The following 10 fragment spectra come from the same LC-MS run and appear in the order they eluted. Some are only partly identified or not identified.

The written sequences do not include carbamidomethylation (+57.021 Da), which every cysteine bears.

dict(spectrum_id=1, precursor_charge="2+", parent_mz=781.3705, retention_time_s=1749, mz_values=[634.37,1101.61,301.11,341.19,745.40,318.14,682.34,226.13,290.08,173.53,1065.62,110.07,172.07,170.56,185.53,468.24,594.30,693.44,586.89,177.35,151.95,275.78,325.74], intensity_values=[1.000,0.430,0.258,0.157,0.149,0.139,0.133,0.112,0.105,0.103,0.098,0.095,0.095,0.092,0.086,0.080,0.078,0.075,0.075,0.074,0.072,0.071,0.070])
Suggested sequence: GNECPELQPPVHGK - 90%
Fragment ions: 341.19 y3+; 634.37 y6+; 1101.61 y10+; 172.07 b2+; 301.11 b3+; 745.40 y7-NH3+; 290.08 internal EC; 468.24 internal PELQ; 110.07 immonium H

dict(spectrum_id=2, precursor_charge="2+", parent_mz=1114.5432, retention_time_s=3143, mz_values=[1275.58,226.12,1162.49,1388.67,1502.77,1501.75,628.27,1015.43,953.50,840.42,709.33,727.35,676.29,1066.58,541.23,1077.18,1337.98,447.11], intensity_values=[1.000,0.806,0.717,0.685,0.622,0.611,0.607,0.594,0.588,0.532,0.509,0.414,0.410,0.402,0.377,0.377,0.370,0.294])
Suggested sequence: STQSHSVLILFHSDNSGENR - 90%
Fragment ions: 676.29 y6+; 1015.43 y9+; 1162.49 y10+; 1275.58 y11+; 1388.67 y12+; 1501.75 y13+; 541.23 b5+; 628.27 b6+; 727.35 b7+; 840.42 b8+; 953.50 b9+; 1066.58 b10+; 709.33 b7-H2O+

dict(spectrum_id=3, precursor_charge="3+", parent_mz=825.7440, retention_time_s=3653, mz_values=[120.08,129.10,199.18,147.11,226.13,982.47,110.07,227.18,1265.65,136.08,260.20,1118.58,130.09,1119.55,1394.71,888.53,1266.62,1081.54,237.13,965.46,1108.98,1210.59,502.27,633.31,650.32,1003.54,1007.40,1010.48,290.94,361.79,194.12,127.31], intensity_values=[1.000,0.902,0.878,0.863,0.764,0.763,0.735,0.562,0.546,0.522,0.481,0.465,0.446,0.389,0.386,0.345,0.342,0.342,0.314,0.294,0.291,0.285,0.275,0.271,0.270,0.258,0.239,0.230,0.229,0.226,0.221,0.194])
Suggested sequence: ILNN(deam)GHAFNVEFDDSQDKAVLK - 80%; or ILN(deam)NGHAFNVEFDDSQDKAVLK - 15%
Fragment ions (first sequence): 147.11 y1+; 260.20 y2+; 888.53 y8+; 1003.54 y9+; 502.27 y9++; 1118.58 y10+; 1265.65 y11+; 633.31 y11++; 1010.48 y18++; 227.18 b2+; 650.32 b6+; 982.47 b9+; 1081.54 b10+; 1210.59 b11+; 129.10 y1-H2O+; 130.09 y1-NH3+; 965.46 b9-NH3+; 199.18 a2+; 110.07 immonium H; 120.08 immonium F

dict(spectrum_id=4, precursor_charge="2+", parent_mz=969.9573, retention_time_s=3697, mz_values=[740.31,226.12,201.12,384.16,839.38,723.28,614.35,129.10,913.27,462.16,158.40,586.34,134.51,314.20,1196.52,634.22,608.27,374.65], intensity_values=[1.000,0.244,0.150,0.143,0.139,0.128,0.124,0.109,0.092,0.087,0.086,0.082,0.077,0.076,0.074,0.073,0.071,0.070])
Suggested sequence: SLLSNVEGDNAVPMQHNN - 90%
Fragment ions: 384.16 y3+; 740.31 y6+; 839.38 y7+; 1196.52 y11+; 201.12 b2+; 314.20 b3+; 614.35 b6+; 723.28 y6-NH3+

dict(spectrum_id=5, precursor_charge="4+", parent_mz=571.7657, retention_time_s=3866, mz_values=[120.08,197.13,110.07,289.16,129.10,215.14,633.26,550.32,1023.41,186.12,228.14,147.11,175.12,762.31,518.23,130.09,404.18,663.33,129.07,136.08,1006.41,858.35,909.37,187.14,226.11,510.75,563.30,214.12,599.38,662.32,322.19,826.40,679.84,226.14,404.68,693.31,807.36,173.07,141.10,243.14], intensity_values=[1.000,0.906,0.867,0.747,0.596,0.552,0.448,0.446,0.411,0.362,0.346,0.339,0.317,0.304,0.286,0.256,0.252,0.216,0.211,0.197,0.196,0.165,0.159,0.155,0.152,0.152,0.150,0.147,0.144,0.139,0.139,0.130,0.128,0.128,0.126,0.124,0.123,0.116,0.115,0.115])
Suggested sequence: EIINVGHS(fo)FHVNFEDNDNR - 80%
Fragment ions: 175.12 y1+; 289.16 y2+; 404.18 y3+; 518.23 y4+; 633.26 y5+; 762.31 y6+; 909.37 y7+; 1023.41 y8+; 858.35 y14++; 243.14 b2+; 826.40 b14++; 679.84 b12-NH3++; 215.14 a2+; 186.12 internal NV-CO; 214.12 internal NV; 228.14 internal IN; 110.07 immonium H; 120.08 immonium F

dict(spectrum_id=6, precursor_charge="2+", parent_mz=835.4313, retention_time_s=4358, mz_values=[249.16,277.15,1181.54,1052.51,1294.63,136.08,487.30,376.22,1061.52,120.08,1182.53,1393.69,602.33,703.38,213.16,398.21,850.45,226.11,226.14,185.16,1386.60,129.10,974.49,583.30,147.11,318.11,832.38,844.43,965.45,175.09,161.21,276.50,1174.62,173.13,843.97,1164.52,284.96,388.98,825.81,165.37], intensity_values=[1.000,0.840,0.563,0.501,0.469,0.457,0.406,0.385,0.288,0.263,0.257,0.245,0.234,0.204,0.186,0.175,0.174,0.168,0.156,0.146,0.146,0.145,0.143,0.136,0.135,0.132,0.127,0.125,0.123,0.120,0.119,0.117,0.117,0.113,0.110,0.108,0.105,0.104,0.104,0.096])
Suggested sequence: YIVLESDFTN(deam)NVVR - 95%; or YIVLESDFTNN(deam)VVR - 5%
Fragment ions (first sequence): 487.30 y4+; 602.33 y5+; 703.38 y6+; 850.45 y7+; 965.45 y8+; 1052.51 y9+; 1181.54 y10+; 1294.63 y11+; 1393.69 y12+; 277.15 b2+; 376.22 b3+; 1164.52 y10-NH3+; 249.16 a2+; 185.16 internal IV-CO; 213.16 internal IV; 120.08 immonium F; 136.08 immonium Y

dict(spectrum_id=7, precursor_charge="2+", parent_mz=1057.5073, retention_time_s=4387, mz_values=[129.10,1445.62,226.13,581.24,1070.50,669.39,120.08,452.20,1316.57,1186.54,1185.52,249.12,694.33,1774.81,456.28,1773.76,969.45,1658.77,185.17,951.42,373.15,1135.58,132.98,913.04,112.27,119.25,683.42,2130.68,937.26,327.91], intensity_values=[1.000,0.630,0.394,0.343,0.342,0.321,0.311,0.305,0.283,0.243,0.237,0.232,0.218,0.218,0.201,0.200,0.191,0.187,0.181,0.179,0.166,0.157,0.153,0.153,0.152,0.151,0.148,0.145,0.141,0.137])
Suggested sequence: none found

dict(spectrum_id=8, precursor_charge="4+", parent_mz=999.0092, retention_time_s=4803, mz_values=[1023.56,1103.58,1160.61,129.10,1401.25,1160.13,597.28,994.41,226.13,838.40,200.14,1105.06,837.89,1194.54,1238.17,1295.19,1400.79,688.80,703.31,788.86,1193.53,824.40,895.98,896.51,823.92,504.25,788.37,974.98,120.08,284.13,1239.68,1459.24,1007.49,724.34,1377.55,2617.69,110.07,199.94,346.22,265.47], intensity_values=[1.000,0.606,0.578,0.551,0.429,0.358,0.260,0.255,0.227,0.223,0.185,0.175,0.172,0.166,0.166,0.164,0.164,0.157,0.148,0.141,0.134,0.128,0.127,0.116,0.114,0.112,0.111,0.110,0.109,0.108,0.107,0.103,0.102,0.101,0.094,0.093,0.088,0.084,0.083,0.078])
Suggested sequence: no peptide assigned

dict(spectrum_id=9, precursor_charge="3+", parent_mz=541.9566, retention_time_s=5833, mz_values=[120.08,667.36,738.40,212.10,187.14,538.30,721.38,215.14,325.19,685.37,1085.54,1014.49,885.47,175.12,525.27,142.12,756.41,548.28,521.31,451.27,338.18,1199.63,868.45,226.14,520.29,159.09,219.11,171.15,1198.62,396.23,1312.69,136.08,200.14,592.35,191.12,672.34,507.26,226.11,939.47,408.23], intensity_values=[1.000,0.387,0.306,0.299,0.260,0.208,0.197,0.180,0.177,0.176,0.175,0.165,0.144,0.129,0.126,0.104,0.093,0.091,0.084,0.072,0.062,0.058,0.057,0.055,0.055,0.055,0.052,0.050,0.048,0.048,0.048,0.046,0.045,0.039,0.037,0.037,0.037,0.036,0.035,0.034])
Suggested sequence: none found

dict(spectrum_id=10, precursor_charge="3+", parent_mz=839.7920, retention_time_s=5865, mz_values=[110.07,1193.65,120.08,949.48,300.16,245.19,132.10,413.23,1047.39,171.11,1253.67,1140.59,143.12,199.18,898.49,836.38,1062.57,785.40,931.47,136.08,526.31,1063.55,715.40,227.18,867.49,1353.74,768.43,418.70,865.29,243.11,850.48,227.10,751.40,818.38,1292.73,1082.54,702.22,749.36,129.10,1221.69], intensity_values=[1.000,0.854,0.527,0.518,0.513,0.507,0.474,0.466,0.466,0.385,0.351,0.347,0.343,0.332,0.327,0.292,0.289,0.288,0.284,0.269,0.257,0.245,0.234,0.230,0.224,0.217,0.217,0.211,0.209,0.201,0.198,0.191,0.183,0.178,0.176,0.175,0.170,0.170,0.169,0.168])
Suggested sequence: GIEILNQVQESLPELSNHASILI - 90%
Fragment ions: 132.10 y1+; 245.19 y2+; 1193.65 y11+; 171.11 b2+; 300.16 b3+; 413.23 b4+; 768.43 b7+; 867.49 b8+; 227.18 y2-H2O+; 751.40 b7-NH3+; 850.48 b8-NH3+; 143.12 a2+; 227.10 internal PE; 243.11 internal NQ; 110.07 immonium H

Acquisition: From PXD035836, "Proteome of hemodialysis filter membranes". The material is from Homo sapiens. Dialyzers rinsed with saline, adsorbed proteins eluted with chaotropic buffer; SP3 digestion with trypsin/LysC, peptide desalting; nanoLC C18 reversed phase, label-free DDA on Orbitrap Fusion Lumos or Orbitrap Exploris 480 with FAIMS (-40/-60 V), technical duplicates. Sample details: material: hemodialysis membrane eluate; clinical group: end stage renal disease; treatment: hemodialysis; extract: chaotropic buffer elution; time: day 5; method: Orbitrap Exploris 480 with FAIMS. Peptides were produced with trypsin as the protease. Which fragmentation method? HCD.